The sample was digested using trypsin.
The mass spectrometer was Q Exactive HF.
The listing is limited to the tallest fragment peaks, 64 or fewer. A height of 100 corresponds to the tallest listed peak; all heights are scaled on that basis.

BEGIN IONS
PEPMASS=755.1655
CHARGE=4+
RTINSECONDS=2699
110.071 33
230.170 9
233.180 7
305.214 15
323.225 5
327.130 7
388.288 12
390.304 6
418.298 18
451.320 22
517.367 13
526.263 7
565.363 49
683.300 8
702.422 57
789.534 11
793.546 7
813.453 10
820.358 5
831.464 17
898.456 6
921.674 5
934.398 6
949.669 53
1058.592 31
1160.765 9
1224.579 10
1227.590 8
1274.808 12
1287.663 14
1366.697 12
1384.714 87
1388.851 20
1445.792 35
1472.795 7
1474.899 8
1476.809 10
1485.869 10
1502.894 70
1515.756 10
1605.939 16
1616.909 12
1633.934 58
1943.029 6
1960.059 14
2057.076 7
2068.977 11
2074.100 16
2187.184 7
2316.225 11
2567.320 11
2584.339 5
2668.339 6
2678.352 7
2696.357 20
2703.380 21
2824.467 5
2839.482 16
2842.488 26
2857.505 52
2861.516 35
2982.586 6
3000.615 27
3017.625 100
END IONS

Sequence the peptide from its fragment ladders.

The 4+ precursor at m/z 755.1655 corresponds to a neutral mass of 3016.633 Da.

The y series is read from the C-terminus and starts from water plus a proton (19.018):
y1 451.320: +432.302 = K(+304.21)
y2 565.363: +114.043 = N
y3 702.422: +137.059 = H
y4 831.464: +129.042 = E
y 1058.592: +227.128 = a gap that could be A + R, or L/I + N, or Q + V
y 1287.663: +229.071 = a gap that could be D + N
y 1384.714: +97.051 = P
y 1515.756: +131.042 = M
y 2068.977: +553.221 = an unassigned stretch
From the last y ion to the whole peptide (MH+): 948.66 = an unassigned stretch

b series from the N-terminal end, starting value H+ (1.007):
b1 418.298: +417.291 = L/I with the terminal +304.21
b2 517.367: +99.069 = V
b3 949.669: +432.302 = K(+304.21)
b5 1160.765: +211.096 = a gap that could be N + P
b6 1274.808: +114.043 = N
b7 1388.851: +114.043 = N
b8 1502.894: +114.043 = N
b9 1633.934: +131.040 = M
b 1960.059: +326.125 = maybe Y + Y
b 2074.100: +114.041 = maybe N, or G + G
b 2187.184: +113.084 = L/I
b 2316.225: +129.041 = E
b 2567.320: +251.095 = a gap that could be H + N
Mass difference, last b ion to MH+ minus H2O: 432.31 = K(+304.21)

Together the steps give [+304.2071]-LVK[+304.2071](211.096 Da)NNNMP(229.071 Da)(114.041 Da)LEHNK[+304.2071], with each open stretch written as its mass. Mass does not tell L from I, so L stands for either.

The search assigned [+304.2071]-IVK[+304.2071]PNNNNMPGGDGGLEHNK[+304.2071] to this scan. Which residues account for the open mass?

PN accounts for the 211.096 gap (calc. 211.096).
GGD accounts for the 229.071 gap (calc. 229.070).
GG accounts for the 114.041 gap (calc. 114.043).
Peptide mass: 3016.633 Da (calculated).

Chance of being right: 99%
Peak annotations:
3017.625 parent
1384.714 y11
1502.894 b8
1633.934 b9
702.422 y3
949.669 b3
565.363 y2
110.071 imm H
1058.592 y7
451.320 y1
1388.851 b7
418.298 b1
831.464 y4
1605.939 a9
2074.100 b15
305.214 tag ion
1287.663 y10
1960.059 b13
517.367 b2
1274.808 b6
1366.697 y11-18
1616.909 b9-17
2567.320 b19
2316.225 b17
2068.977 y17
813.453 y4-18
1485.869 b8-17
1515.756 y12
1160.765 b5
1474.899 a8
327.130 internal-PGGD
2187.184 b16
2057.076 b15-17
1943.029 b13-17
390.304 a1
921.674 a3